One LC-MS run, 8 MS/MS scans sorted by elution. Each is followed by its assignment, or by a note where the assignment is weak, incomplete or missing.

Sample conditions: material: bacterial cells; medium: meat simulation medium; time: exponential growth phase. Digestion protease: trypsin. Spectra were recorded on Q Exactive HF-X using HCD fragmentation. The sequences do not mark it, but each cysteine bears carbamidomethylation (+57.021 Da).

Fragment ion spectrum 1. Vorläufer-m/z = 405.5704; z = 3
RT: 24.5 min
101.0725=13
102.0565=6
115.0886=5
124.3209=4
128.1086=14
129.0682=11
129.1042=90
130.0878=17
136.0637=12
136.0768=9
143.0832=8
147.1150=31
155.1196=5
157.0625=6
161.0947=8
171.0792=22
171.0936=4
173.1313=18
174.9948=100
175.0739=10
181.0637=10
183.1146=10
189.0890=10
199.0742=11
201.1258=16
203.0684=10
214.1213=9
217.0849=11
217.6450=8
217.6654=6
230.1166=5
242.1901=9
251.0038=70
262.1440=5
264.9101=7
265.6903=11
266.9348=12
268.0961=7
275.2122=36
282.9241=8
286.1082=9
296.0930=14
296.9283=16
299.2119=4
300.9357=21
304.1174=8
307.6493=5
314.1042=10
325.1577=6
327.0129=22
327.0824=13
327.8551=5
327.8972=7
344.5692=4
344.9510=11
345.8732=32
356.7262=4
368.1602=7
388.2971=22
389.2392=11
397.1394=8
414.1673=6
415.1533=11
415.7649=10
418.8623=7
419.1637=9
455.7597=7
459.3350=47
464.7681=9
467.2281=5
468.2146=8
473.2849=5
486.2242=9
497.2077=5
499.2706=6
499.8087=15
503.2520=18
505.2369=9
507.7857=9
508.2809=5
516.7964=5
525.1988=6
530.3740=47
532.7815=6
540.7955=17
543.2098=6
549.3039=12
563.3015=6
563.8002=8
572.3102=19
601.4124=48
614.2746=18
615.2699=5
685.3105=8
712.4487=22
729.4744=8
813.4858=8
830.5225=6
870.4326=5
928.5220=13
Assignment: VTS[Dehydrated]DTQAAALKK (confidence 0.40); or VTSD[Dehydrated]TQAAALKK (confidence 0.40); or VT[Dehydrated]SDTQAAALKK (confidence 0.10)
Assigned peaks for the leading candidate:
101.0725 → immonium Q
129.1042 → y1-H2O
130.0878 → y1-NH3
147.1150 → y1
173.1313 → a2
183.1146 → b2-H2O
201.1258 → b2
214.1213 → internal-AAA
265.6903 → y5++
268.0961 → internal-TS[Dehydrated]D-H2O
275.2122 → y2
286.1082 → internal-TS[Dehydrated]D
356.7262 → y7-NH3++
388.2971 → y3
414.1673 → internal-S[Dehydrated]DTQ
415.7649 → y8++
459.3350 → y4
464.7681 → y9-NH3++
468.2146 → b5-H2O
473.2849 → y9++
486.2242 → b5
499.2706 → y10-NH3++
507.7857 → y10++
530.3740 → y5
549.3039 → y11-H2O++
601.4124 → y6
712.4487 → y7-NH3
729.4744 → y7
813.4858 → y8-NH3
830.5225 → y8
928.5220 → y9-NH3

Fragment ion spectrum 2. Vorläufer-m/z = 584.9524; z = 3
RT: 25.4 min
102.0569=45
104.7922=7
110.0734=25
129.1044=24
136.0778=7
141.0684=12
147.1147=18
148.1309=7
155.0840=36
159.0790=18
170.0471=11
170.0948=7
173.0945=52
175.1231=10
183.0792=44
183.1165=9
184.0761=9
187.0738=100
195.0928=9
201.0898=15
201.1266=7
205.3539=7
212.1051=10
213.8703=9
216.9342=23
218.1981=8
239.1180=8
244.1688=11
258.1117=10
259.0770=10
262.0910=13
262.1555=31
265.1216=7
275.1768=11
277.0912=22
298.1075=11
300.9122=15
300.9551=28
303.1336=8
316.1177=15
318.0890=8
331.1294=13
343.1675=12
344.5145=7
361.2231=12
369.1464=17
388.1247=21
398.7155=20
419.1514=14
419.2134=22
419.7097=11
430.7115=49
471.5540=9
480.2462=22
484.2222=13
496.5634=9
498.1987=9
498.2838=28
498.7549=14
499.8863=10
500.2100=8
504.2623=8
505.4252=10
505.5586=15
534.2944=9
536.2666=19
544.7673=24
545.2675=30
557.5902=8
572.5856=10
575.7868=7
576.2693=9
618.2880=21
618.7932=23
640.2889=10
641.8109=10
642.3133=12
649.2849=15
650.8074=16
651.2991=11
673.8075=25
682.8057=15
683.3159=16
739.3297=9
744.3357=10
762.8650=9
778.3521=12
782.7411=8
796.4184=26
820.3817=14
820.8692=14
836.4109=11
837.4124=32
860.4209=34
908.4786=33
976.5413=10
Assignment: no peptide assigned

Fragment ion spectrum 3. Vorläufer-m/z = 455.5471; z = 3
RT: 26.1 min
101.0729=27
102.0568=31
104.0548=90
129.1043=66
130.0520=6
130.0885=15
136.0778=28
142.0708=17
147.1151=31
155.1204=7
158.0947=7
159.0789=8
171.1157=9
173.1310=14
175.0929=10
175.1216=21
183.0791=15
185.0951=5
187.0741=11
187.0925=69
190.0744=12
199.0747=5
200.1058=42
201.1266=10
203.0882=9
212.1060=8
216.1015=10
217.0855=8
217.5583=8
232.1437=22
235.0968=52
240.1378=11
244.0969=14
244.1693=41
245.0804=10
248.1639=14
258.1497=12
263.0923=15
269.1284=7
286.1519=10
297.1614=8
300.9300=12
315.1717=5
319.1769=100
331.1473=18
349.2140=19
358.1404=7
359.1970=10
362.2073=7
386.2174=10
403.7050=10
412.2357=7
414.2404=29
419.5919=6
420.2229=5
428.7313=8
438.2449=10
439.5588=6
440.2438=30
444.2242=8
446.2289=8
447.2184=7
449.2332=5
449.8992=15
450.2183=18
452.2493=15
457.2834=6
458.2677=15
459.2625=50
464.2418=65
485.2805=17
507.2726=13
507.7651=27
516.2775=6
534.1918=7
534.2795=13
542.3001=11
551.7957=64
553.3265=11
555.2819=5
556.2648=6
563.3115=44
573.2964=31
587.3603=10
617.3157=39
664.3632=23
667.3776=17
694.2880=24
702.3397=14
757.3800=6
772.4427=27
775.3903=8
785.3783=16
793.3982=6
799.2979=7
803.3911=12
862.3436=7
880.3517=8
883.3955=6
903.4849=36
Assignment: KADVAGED[Dehydrated]DYSGR (confidence 0.45); or KADVAGEDD[Dehydrated]YSGR (confidence 0.45); or anything else (confidence 0.10)
Assigned peaks for the leading candidate:
102.0568 → immonium E
136.0778 → immonium Y
158.0947 → y1-NH3
175.1216 → y1
232.1437 → y2
297.1614 → b3-H2O
315.1717 → b3
319.1769 → y3
414.2404 → b4
457.2834 → a5
485.2805 → b5
542.3001 → b6
694.2880 → y6
862.3436 → y8-H2O
880.3517 → y8
883.3955 → b9

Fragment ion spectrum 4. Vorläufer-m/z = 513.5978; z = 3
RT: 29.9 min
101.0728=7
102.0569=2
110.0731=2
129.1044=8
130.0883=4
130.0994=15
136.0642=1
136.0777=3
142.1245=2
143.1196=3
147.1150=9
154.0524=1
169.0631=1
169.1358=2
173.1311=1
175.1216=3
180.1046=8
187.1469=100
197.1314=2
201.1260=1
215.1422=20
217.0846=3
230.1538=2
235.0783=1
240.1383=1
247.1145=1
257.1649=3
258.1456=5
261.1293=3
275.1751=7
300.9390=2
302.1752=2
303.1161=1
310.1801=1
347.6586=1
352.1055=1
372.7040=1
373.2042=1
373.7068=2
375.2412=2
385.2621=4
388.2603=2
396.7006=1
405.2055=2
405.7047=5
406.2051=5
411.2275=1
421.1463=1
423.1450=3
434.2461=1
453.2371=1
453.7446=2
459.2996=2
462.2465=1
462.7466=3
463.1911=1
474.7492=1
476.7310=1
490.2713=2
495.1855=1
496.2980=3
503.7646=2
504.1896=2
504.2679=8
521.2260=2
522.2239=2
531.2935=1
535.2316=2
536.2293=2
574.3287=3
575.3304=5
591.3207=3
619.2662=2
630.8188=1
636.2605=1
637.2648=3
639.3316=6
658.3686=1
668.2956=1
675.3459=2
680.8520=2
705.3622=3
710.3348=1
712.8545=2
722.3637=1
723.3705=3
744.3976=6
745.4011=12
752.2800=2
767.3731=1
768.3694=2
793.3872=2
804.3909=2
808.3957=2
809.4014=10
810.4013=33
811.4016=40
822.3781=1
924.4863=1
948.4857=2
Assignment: LM[Oxidation]SEIDKNTDVTR with an M+1 precursor (confidence 0.90)
Assigned peaks:
102.0569 → immonium E
175.1216 → y1
197.1314 → b2-CH4SO
261.1293 → b2
375.2412 → y3
474.7492 → y8++
490.2713 → y4
531.2935 → y9++
591.3207 → y5
630.8188 → y11-NH3++
639.3316 → y11++
680.8520 → y12-CH4SO++
705.3622 → y6
712.8545 → y12++
948.4857 → y8

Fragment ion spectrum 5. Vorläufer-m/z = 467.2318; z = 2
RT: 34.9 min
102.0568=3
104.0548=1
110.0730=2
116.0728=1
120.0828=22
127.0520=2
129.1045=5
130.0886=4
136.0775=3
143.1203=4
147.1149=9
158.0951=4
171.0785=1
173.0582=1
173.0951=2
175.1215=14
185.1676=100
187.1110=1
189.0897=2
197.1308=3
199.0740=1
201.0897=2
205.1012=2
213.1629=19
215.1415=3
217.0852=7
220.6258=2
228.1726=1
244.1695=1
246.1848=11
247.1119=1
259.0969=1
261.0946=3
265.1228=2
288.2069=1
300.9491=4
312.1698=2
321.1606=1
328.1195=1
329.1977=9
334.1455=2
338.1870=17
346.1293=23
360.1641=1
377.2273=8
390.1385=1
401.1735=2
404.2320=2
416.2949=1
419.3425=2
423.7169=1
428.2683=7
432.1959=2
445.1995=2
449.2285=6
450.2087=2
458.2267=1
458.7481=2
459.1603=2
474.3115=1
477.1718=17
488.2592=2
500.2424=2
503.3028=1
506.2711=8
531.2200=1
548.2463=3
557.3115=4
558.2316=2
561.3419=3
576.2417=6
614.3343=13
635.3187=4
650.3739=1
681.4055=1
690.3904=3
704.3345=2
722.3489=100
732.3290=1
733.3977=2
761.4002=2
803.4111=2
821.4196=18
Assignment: GDFGEVPGR (confidence 0.90)
Assigned peaks:
102.0568 → immonium E
120.0828 → immonium F
158.0951 → y1-NH3
173.0582 → b2
175.1215 → y1
312.1698 → y3-NH3
329.1977 → y3
428.2683 → y4
458.2267 → prec-H2O++
557.3115 → y5
614.3343 → y6
761.4002 → y7

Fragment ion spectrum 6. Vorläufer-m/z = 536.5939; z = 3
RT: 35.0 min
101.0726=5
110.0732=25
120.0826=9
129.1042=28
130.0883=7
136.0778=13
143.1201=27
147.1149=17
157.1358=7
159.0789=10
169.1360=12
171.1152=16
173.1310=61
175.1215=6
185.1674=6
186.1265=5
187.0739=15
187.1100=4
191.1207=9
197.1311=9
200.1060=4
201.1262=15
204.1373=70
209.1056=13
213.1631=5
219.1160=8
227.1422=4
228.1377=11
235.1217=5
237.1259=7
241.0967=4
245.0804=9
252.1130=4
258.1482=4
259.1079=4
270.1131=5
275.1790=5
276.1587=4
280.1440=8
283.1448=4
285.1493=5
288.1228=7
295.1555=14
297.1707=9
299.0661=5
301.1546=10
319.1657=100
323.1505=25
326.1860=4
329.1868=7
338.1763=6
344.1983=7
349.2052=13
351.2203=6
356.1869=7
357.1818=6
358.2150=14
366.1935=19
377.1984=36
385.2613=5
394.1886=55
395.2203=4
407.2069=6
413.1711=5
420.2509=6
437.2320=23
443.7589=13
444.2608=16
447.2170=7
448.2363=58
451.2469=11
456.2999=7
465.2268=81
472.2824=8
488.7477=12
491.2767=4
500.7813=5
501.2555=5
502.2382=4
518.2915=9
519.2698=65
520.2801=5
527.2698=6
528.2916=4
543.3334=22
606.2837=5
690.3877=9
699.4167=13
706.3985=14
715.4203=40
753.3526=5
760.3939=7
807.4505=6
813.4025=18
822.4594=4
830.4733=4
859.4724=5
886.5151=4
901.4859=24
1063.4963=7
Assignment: TVEDVSYPHTMAEK with an M+1 precursor (confidence 0.75); or anything else (confidence 0.25)
Assigned peaks:
110.0732 → immonium H
129.1042 → y1-H2O
130.0883 → y1-NH3
136.0778 → immonium Y
147.1149 → y1
173.1310 → a2
201.1262 → b2
258.1482 → y2-H2O
276.1587 → y2
329.1868 → y3-H2O
407.2069 → y7++
753.3526 → y13++
813.4025 → y7
1063.4963 → y9

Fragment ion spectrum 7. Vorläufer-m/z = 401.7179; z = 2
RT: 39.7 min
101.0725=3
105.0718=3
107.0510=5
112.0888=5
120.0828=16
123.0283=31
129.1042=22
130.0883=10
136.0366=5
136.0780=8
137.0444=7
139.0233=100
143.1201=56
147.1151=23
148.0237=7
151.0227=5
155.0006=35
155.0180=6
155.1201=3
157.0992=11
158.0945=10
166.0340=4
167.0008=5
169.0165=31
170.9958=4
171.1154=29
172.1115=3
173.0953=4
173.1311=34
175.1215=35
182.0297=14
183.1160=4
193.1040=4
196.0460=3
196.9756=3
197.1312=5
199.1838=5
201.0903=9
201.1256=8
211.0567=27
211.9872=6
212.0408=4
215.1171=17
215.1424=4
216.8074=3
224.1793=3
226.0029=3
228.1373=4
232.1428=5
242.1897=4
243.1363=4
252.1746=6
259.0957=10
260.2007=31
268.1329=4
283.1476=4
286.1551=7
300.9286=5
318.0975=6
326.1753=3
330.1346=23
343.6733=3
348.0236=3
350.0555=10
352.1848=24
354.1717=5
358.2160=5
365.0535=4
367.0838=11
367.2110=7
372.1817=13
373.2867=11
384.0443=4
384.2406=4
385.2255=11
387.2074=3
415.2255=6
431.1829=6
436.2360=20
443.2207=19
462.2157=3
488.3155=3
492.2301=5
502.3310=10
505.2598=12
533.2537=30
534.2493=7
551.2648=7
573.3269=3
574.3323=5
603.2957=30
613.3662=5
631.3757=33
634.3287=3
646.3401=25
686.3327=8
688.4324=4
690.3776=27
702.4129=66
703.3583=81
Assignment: VGIN[Ammonia-loss]GFGR (confidence 0.75); or anything else (confidence 0.25)
Assigned peaks:
112.0888 → immonium R-NH3
120.0828 → immonium F
129.1042 → a2
157.0992 → b2
158.0945 → y1-NH3
175.1215 → y1
215.1171 → y2-NH3
232.1428 → y2
242.1897 → a3
252.1746 → b3-H2O
268.1329 → internal-GIN[Ammonia-loss]
343.6733 → y7-NH3++
352.1848 → y7++
436.2360 → y4
533.2537 → y5
646.3401 → y6
686.3327 → y7-NH3
703.3583 → y7

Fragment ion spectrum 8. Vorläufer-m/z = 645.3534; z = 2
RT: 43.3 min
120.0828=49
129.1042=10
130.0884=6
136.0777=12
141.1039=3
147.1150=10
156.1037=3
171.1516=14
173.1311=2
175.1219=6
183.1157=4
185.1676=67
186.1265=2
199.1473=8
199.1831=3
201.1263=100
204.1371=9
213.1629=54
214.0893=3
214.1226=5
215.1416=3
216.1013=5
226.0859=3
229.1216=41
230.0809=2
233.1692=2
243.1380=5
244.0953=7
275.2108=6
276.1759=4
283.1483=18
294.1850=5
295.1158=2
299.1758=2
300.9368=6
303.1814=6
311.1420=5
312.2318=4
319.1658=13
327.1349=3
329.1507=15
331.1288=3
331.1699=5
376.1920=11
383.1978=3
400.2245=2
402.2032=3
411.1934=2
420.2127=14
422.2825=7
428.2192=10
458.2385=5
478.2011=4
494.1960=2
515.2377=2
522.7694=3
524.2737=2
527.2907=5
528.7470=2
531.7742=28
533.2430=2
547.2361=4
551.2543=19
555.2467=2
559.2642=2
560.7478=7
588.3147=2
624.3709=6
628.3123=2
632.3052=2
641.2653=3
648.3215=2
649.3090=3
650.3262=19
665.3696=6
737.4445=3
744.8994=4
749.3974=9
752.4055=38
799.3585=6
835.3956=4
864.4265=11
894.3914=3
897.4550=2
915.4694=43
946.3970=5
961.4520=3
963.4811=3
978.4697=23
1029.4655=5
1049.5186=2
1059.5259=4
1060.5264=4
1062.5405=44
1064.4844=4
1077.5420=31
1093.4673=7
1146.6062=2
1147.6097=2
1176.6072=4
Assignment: IVVNDVVMTN[Deamidated]GK (confidence 0.99)
Assigned peaks:
129.1042 → y1-H2O
130.0884 → y1-NH3
147.1150 → y1
185.1676 → a2
186.1265 → y2-H2O
204.1371 → y2
213.1629 → b2
312.2318 → b3
319.1658 → y3
329.1507 → internal-VND
402.2032 → y4-H2O
420.2127 → y4
428.2192 → internal-VVND
524.2737 → b5-NH3
533.2430 → y5-H2O
551.2543 → y5
650.3262 → y6
749.3974 → y7
864.4265 → y8
961.4520 → y9-NH3
978.4697 → y9
1059.5259 → y10-H2O
1060.5264 → y10-H2O isotope
1077.5420 → y10
1176.6072 → y11